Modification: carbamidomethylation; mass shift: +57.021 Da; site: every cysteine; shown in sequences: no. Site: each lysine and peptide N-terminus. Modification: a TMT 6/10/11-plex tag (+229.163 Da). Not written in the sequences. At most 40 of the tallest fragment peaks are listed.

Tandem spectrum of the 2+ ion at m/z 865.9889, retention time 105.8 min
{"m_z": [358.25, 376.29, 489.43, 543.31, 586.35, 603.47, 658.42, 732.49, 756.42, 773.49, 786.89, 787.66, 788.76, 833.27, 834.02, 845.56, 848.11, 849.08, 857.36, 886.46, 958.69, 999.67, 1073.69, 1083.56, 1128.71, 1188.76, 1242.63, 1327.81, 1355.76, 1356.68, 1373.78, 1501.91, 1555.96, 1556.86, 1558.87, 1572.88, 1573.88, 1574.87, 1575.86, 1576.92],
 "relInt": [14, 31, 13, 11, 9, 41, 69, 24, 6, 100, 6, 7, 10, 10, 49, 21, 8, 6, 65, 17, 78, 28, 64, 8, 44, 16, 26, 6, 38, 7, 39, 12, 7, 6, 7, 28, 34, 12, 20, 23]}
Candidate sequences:
* QGQDDLLENIK 0.99
Modifications: only the fixed ones | Elemental formula: C69[13C]8H129N17[15N]2O25 | Precursor mass error: +0.9 ppm | Organism: Homo sapiens | Order not fixed by the main ion series: G2-Q3
Labelled peaks:
* 376.29 = y1
* 489.43 = y2
* 603.47 = y3
* 732.49 = y4
* 845.56 = y5
* 958.69 = y6
* 1073.69 = y7
* 1188.76 = y8
* 1373.78 = y10
* 358.25 = b1
* 543.31 = b3
* 658.42 = b4
* 773.49 = b5
* 886.46 = b6
* 999.67 = b7
* 1128.71 = b8
* 1242.63 = b9
* 1355.76 = b10
* 756.42 = b5-NH3
* 1327.81 = a10
* 857.36 = precursor-H2O++
* 1356.68 = b10 isotope

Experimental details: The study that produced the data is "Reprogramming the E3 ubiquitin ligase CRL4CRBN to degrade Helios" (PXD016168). The sample analysed here came from Homo sapiens. Conditions of this sample: run type: fraction series; strain: Jurkat; material: cells; health: T-cell acute lymphoblastic leukemia cell line; time: 4 hours; tmt channels: vehicle (DMSO) x3, ALV1 1 µM, ALV2 1 µM; fraction: 15. The protease here was trypsin. The mass spectrometer used was Orbitrap Fusion Lumos, with CID as the fragmentation method. Expect fragment mass errors of up to 0.5 m/z.